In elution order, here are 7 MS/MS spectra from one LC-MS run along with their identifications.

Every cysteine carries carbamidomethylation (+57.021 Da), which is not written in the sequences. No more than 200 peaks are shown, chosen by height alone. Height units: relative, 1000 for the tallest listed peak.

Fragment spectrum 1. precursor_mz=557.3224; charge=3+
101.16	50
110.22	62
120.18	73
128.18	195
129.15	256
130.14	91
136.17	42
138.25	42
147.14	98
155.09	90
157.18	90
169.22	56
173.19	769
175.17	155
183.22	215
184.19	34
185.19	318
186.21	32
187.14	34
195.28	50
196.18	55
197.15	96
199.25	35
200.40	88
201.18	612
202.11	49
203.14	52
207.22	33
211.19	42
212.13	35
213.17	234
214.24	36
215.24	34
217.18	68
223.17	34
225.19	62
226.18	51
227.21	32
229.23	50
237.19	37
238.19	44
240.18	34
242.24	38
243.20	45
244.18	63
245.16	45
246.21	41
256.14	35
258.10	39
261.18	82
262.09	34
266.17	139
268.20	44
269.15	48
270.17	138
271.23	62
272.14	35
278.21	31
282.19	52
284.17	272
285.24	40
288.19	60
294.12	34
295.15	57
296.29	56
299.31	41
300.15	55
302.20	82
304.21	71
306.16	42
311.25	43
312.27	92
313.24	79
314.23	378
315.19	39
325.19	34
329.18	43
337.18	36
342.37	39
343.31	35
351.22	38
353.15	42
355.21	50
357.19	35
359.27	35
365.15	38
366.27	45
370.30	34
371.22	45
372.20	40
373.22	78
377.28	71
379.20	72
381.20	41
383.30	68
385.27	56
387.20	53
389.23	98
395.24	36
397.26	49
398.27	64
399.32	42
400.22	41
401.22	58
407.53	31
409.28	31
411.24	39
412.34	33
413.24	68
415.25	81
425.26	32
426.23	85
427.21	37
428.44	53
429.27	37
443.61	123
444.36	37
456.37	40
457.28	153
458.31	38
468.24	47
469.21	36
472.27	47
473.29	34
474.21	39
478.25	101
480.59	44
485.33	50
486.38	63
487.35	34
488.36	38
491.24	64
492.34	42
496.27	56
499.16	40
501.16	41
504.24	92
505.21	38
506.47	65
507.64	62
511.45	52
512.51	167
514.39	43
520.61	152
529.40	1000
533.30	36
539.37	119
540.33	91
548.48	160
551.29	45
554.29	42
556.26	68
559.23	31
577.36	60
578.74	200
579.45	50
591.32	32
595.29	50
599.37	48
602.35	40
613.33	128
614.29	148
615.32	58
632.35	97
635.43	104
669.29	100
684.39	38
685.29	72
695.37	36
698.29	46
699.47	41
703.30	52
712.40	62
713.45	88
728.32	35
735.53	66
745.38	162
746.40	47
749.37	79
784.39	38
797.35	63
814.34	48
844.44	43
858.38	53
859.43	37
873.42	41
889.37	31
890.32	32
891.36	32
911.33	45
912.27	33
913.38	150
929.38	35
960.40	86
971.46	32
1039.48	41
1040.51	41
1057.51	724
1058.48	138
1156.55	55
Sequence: VTTVLVPSQLQDKNK, 99%
Modifications: none
Chemical formula: C73H128N20O24
Bonds covered: 13 of 14
Residues the ladder does not order: V1-T2
Assigned peaks: y1 at 147.14; y2 at 261.18; y3 at 389.23; y4 at 504.24; y5 at 632.35; y6 at 745.38; y7 at 873.42; y8 at 960.40; y9 at 1057.51; y9(2+) at 529.40; y10 at 1156.55; y10(2+) at 578.74; y11(2+) at 635.43; y12(3+) at 457.28; b2 at 201.18; b3 at 302.20; b4 at 401.22; b6 at 613.33; b8 at 797.35; y1-H2O at 129.15; y5-H2O at 614.29; b2-H2O at 183.22; b3-H2O at 284.17; a2 at 173.19; y4 M+1 at 505.21; y5-H2O M+1 at 615.32; y6 M+1 at 746.40; y9 M+1 at 1058.48

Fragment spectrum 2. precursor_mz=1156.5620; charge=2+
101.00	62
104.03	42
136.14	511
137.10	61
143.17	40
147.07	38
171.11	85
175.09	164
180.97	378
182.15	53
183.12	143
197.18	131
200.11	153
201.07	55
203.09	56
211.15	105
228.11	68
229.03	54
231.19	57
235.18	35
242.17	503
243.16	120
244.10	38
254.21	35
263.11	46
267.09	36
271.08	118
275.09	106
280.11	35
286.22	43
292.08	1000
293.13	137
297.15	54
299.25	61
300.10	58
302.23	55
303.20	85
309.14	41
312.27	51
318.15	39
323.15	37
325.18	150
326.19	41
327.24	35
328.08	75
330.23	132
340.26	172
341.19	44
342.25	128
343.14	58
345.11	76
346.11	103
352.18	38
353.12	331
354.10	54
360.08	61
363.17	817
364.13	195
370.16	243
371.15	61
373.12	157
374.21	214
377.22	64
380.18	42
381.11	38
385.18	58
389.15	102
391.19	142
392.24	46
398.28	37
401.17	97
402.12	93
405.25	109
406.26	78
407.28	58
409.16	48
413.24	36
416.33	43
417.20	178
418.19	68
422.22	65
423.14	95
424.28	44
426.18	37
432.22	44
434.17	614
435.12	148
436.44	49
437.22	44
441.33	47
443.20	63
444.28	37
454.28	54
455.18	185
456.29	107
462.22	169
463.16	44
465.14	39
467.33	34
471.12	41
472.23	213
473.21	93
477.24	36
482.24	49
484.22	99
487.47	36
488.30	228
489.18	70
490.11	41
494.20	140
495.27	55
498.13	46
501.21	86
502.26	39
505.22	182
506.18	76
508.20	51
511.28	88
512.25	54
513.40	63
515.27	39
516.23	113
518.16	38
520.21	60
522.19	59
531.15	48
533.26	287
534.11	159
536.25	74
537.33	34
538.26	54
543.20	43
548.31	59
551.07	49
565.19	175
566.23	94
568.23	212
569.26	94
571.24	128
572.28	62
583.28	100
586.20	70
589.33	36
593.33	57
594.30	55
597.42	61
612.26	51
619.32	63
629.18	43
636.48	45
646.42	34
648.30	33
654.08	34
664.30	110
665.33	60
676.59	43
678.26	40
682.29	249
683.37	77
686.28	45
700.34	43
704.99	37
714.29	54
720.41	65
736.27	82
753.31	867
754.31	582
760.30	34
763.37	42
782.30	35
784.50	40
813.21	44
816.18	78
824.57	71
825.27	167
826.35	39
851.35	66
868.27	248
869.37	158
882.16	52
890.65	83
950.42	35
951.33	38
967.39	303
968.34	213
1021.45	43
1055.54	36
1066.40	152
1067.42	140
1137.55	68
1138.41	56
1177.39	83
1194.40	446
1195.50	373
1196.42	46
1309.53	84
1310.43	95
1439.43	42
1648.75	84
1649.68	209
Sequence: YQAAVMPLEDGAVVDANGHAQR, 99%
Modifications: none
Chemical formula: C98H154N30O33S
Bonds covered: 18 of 21
Residues the ladder does not order: Y1-Q2, P7-E9
Assigned peaks: y1 at 175.09; y2 at 303.20; y3 at 374.21; y4 at 511.28; y5 at 568.23; y6 at 682.29; y7 at 753.31; y8 at 868.27; y9 at 967.39; y10 at 1066.40; y11 at 1137.55; y12 at 1194.40; y13 at 1309.53; y16 at 1648.75; y17(2+) at 890.65; b2 at 292.08; b3 at 363.17; b4 at 434.17; b5 at 533.26; b6 at 664.30; y4-NH3 at 494.20; y7-NH3 at 736.27; y8-NH3 at 851.35; y9-NH3 at 950.42; b2-NH3 at 275.09; b3-H2O at 345.11; b3-NH3 at 346.11; b4-NH3 at 417.20; b5-H2O at 515.27; b5-NH3 at 516.23; a5 at 505.22; imm M at 104.03; b3 M+1 at 364.13; b4-NH3 M+1 at 418.19; b4 M+1 at 435.12; y4-NH3 M+1 at 495.27; y6 M+1 at 683.37; y8 M+1 at 869.37; y9 M+1 at 968.34; y11 M+1 at 1138.41; y12 M+1 at 1195.50

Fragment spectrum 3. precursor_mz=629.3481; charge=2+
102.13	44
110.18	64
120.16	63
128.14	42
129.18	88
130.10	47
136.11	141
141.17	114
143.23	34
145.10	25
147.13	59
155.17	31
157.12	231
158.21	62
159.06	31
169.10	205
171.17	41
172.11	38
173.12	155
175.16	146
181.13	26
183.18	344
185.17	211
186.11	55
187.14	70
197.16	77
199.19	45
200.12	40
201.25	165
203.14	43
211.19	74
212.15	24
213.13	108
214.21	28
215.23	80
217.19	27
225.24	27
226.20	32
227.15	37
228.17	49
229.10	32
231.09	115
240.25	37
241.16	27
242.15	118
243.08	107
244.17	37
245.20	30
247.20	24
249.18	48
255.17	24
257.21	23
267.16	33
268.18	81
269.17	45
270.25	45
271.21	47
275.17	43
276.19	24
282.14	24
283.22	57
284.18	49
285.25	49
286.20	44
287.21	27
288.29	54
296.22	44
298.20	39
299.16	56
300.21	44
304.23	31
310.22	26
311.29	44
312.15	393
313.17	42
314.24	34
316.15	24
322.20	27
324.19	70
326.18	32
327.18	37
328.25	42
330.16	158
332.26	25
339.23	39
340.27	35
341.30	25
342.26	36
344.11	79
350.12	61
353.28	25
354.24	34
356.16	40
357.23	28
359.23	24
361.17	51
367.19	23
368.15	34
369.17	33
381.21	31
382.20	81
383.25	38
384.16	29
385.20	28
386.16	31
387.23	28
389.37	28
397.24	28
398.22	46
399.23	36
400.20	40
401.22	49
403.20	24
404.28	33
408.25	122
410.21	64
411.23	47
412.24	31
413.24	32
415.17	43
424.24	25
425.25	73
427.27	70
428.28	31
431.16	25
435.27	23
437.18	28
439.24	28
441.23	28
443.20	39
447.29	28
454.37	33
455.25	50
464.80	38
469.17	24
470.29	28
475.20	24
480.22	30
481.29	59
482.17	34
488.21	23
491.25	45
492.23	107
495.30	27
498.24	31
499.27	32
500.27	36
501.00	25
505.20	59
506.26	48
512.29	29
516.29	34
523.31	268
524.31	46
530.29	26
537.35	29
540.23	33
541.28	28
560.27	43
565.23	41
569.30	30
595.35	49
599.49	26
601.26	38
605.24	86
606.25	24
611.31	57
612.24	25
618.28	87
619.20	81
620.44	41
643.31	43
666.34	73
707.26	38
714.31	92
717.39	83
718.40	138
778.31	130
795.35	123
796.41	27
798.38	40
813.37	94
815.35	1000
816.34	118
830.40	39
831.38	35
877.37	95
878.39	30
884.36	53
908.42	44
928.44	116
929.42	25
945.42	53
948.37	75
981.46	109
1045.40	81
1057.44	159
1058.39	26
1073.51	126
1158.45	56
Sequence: VTELPLLMGER, 99%
Modifications: none
Chemical formula: C55H96N14O17S
Bonds covered: 9 of 10
Residues the ladder does not order: V1-T2
Assigned peaks: y1 at 175.16; y2 at 304.23; y3 at 361.17; y4 at 492.23; y5 at 605.24; y6 at 718.40; y7 at 815.35; y7(2+) at 408.25; y8 at 928.44; y9 at 1057.44; b2 at 201.25; b3 at 330.16; b4 at 443.20; b5 at 540.23; y1-H2O at 157.12; b2-H2O at 183.18; b3-H2O at 312.15; b4-H2O at 425.25; a2 at 173.12; y5 M+1 at 606.25; y7 M+1 at 816.34; y8 M+1 at 929.42; y9 M+1 at 1058.39

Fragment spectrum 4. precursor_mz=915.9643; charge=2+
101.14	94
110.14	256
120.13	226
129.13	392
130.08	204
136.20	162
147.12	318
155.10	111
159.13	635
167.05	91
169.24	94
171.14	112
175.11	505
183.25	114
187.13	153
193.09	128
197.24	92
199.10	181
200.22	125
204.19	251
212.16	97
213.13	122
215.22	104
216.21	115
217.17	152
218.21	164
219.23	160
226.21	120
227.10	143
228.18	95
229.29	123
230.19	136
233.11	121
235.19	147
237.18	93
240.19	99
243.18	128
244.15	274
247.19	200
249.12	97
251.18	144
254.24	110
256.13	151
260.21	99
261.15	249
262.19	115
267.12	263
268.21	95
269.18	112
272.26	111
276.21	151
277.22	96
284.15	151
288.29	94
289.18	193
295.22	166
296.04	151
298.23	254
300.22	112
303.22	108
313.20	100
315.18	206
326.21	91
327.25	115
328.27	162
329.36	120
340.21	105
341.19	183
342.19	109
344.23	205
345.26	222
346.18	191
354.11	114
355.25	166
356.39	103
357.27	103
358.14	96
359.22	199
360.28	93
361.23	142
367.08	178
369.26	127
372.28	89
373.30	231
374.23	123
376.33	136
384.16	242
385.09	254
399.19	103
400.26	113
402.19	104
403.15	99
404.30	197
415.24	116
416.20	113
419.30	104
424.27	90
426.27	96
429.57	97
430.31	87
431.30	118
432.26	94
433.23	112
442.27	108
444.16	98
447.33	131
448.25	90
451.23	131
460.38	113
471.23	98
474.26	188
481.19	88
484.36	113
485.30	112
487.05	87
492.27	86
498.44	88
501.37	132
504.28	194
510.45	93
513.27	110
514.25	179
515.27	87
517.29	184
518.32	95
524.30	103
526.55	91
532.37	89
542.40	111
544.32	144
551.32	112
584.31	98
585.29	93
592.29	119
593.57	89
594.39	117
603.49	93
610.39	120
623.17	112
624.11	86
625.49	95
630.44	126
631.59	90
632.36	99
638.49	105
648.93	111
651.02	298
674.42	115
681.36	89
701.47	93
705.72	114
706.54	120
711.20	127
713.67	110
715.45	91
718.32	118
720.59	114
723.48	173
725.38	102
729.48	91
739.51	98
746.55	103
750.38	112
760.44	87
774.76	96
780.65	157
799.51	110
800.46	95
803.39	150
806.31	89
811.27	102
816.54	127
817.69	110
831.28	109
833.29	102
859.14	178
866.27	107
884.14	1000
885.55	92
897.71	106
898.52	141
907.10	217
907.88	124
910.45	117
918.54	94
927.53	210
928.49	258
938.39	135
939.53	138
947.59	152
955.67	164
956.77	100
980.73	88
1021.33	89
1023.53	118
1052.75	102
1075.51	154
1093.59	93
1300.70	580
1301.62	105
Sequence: ESWQPQQMSELALKR, 90%
Modifications: none
Chemical formula: C79H127N23O25S
Bonds covered: 8 of 14
Residues the ladder does not order: E1-S2, W3-Q4, P5-Q6, E10-L13
Assigned peaks: y1 at 175.11; y2 at 303.22; y6 at 729.48; y7 at 816.54; y8 at 947.59; y9 at 1075.51; y11 at 1300.70; b2 at 217.17; b7 at 884.14; b2-H2O at 199.10; b3-H2O at 385.09; b4-H2O at 513.27; b4-NH3 at 514.25; p-H2O(2+) at 907.10; imm W at 159.13; y11 M+1 at 1301.62

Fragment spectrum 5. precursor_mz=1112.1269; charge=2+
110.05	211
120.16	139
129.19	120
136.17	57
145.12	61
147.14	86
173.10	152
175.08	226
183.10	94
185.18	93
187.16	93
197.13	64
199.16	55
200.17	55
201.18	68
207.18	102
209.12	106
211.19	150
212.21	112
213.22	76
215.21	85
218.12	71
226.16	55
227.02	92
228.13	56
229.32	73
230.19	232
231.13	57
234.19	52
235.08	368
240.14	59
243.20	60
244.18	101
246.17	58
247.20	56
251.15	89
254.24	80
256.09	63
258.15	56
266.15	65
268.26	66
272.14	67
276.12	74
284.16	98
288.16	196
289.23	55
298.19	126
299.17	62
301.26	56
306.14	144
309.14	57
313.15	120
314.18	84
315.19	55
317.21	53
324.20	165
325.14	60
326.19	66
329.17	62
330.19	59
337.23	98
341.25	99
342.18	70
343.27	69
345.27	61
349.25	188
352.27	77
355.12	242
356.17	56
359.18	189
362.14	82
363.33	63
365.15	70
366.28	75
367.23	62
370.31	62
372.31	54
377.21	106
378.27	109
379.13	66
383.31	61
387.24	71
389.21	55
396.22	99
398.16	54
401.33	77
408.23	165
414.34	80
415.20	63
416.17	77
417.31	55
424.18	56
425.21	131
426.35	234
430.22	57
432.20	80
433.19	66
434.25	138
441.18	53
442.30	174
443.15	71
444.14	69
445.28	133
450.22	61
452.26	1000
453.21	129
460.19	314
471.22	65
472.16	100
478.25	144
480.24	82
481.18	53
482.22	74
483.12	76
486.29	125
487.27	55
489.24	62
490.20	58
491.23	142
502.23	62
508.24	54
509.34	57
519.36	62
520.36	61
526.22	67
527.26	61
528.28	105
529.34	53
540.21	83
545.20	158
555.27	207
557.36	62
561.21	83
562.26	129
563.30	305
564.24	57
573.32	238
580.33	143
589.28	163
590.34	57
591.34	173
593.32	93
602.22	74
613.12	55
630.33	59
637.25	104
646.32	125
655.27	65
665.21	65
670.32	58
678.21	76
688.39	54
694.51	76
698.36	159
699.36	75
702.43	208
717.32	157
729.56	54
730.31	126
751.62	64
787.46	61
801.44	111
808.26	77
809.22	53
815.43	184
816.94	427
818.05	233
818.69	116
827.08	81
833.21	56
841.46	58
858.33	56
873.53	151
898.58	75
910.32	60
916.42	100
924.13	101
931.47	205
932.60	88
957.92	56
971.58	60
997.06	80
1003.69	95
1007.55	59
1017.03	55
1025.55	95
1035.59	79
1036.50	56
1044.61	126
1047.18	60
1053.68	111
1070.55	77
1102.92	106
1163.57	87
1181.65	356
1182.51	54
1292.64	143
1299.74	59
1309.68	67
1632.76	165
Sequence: TAGFTLPLLQHLITHQPHAK, 99%
Modifications: none
Chemical formula: C103H163N29O26
Bonds covered: 17 of 19
Residues the ladder does not order: T1-A2, I13-T14
Assigned peaks: y1 at 147.14; y2 at 218.12; y3 at 355.12; y4 at 452.26; y5 at 580.33; y6 at 717.32; y8 at 931.47; y9 at 1044.61; y10 at 1181.65; y11 at 1309.68; y14 at 1632.76; y14(2+) at 816.94; y15(2+) at 873.53; y16(2+) at 924.13; b2 at 173.10; b3 at 230.19; b4 at 377.21; b5 at 478.25; b6 at 591.34; b7 at 688.39; b8 at 801.44; b12 at 1292.64; y3-H2O at 337.23; y4-H2O at 434.25; y5-H2O at 562.26; b4-H2O at 359.18; b5-H2O at 460.19; b6-H2O at 573.32; b7-H2O at 670.32; b10-NH3 at 1025.55; a2 at 145.12; a4 at 349.25; a5 at 450.22; a6 or y5-NH3 at 563.30; imm H at 110.05; imm F at 120.16; y3 M+1 at 356.17; y4 M+1 at 453.21; y8 M+1 at 932.60; y10 M+1 at 1182.51

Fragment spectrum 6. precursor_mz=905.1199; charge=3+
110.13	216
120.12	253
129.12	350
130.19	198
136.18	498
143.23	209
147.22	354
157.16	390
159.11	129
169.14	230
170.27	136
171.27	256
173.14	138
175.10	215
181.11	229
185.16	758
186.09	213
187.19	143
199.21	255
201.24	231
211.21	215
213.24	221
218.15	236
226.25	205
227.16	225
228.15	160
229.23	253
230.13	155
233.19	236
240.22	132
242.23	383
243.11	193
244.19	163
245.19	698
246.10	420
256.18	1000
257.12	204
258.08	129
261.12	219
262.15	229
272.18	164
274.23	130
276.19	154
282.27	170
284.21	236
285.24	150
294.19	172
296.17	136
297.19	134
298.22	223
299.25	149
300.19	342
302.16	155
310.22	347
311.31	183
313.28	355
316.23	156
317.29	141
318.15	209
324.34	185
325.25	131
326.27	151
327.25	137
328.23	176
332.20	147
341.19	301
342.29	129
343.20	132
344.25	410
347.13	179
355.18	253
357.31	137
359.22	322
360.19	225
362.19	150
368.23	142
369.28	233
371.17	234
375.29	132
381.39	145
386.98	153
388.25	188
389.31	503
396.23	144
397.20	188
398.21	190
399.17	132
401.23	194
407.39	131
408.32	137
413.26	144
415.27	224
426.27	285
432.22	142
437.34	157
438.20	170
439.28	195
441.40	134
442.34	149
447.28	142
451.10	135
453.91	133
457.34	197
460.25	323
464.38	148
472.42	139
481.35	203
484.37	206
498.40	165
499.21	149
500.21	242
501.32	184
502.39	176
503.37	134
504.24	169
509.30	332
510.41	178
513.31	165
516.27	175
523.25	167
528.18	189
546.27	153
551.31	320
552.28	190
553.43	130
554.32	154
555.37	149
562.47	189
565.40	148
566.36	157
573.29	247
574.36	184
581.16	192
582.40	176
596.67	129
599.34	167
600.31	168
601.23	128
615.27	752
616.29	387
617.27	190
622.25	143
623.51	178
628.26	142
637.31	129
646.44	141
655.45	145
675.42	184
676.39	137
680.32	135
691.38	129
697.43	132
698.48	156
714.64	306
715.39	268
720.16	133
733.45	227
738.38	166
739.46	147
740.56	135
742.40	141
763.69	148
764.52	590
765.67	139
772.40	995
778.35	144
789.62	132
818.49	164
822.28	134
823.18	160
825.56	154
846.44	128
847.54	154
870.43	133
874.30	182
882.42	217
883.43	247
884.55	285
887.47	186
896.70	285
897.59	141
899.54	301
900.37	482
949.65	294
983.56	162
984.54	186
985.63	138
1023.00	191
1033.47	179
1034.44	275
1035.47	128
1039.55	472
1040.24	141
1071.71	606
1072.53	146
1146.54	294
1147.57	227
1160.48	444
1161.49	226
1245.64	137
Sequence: IAALGM[Oxidation]PM[Oxidation]VGVDPALVLCYRDEYK, 99%
Modifications: oxidation on M6 and oxidation on M8
Chemical formula: C120H193N29O36S3
Bonds covered: 12 of 23
Residues the ladder does not order: I1-A2, P7-L15, C18-R20
Assigned peaks: y1 at 147.22; y2 at 310.22; y3 at 439.28; y4 at 554.32; y7 at 1033.47; y8 at 1146.54; y9 at 1245.64; y18(3+) at 714.64; b2 at 185.16; b3 at 256.18; b4 at 369.28; b5 at 426.27; b6 at 573.29; y1-H2O at 129.12; a2 at 157.16; imm Y at 136.18; y8 M+1 at 1147.57

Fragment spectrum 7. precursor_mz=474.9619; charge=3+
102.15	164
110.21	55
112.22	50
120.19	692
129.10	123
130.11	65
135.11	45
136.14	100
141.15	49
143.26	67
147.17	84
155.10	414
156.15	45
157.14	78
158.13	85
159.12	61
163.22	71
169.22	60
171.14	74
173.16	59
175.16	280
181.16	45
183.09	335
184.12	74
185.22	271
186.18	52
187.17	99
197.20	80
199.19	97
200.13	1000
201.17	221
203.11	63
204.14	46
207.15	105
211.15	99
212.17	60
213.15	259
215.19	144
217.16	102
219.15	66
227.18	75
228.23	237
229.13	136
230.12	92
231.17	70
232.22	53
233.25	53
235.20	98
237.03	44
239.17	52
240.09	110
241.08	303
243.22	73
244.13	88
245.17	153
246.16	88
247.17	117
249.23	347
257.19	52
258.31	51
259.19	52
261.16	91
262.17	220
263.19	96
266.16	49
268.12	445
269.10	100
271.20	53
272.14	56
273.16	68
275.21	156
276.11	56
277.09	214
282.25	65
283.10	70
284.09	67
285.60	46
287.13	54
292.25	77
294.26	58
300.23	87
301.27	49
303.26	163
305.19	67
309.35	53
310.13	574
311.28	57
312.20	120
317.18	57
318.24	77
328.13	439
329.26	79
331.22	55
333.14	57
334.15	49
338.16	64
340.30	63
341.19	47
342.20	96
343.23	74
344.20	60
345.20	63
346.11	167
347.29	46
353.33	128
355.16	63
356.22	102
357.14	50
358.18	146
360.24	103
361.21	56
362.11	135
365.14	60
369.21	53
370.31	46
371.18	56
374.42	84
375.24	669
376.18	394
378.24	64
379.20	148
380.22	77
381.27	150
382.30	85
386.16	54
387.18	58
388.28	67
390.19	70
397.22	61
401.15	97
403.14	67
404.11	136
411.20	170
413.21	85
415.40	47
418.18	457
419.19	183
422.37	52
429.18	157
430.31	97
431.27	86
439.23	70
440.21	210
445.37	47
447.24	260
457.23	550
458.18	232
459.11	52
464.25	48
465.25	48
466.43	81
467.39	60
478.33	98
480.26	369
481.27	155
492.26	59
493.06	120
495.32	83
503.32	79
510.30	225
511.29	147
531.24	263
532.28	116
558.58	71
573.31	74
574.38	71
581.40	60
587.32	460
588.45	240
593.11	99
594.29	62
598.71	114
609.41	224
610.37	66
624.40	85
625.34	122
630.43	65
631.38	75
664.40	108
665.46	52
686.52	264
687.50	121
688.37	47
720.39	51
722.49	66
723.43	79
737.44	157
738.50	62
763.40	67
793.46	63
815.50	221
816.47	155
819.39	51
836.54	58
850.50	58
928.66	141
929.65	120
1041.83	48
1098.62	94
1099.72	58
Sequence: NLPGLLEVLVLSR, 99%
Modifications: none
Chemical formula: C65H115N17O18
Bonds covered: 8 of 12
Residues the ladder does not order: N1-L2, P3-L5, L9-V10
Assigned peaks: y1 at 175.16; y2 at 262.17; y3 at 375.24; y5 at 587.32; y6 at 686.52; y7 at 815.50; y8 at 928.66; y11(2+) at 598.71; b2 at 228.23; b5 at 495.32; b7 at 737.44; b8 at 836.54; y1-NH3 at 158.13; y2-H2O at 244.13; y2-NH3 at 245.17; b2-NH3 at 211.15; b5-NH3 at 478.33; a2 at 200.13; y6 M+1 at 687.50; b7 M+1 at 738.50

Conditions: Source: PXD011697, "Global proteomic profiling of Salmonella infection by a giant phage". The analysed material came from Salmonella phage SPN3US. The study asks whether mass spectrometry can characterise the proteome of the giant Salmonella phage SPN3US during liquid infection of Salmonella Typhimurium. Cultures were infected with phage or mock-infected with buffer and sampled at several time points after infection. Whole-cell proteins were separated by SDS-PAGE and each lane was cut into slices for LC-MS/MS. Cells pelleted, boiled in SDS buffer, separated on 12% SDS-PAGE, each lane cut into six slices, reduced (TCEP), alkylated (iodoacetamide), trypsin digested in gel; HPLC-ESI-MS/MS on Orbitrap Fusion Lumos. Sample details: material: cells; medium: M9CA medium with glucose. Digestion protease: trypsin. Measurements were performed with Orbitrap Fusion Lumos as the instrument. MS2 resolution: low (0.5 m/z tolerance).